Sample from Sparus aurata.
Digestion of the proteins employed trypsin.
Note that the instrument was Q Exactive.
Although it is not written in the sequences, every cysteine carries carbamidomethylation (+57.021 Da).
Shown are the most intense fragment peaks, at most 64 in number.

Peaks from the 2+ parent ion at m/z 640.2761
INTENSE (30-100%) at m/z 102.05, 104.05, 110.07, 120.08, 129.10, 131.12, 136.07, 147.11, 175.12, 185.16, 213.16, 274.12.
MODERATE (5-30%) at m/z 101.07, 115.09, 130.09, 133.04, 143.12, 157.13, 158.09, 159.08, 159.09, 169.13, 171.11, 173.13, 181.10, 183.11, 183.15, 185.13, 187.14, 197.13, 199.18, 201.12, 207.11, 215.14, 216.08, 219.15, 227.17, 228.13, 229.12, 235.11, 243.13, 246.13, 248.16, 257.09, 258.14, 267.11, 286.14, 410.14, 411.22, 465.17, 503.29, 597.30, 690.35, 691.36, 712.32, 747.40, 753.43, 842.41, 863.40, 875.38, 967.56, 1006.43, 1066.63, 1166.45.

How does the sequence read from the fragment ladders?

The precursor at m/z 640.2761, charge 2+, has a neutral mass of 1278.538 Da.

y ladder (C-terminus first), start = water + proton (19.018):
y1 147.11: +128.09 = K
y2 248.16: +101.05 = T
y3 411.22: +163.06 = Y
y4 597.30: +186.08 = W
y5 712.32: +115.02 = D
y6 875.38: +163.06 = Y
y7 1006.43: +131.05 = M
y8 1166.45: +160.02 = C(+57.02)
From the final y ion to the full peptide (MH+): 113.09 = L/I

The matching peptide is LCMYDWYTK; 1278.541 Da is its calculated mass. Note that the steps do not separate L from I.

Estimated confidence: 99%
Ion assignments: 104.05 (immonium M) | 129.10 (y1-H2O) | 130.09 (y1-NH3) | 133.04 (immonium C(cam)) | 136.07 (immonium Y) | 147.11 (y1) | 159.09 (immonium W) | 246.13 (a2) | 248.16 (y2) | 274.12 (b2) | 410.14 (internal MYD) | 411.22 (y3) | 465.17 (internal YDW) | 597.30 (y4) | 712.32 (y5) | 875.38 (y6) | 1006.43 (y7) | 1166.45 (y8)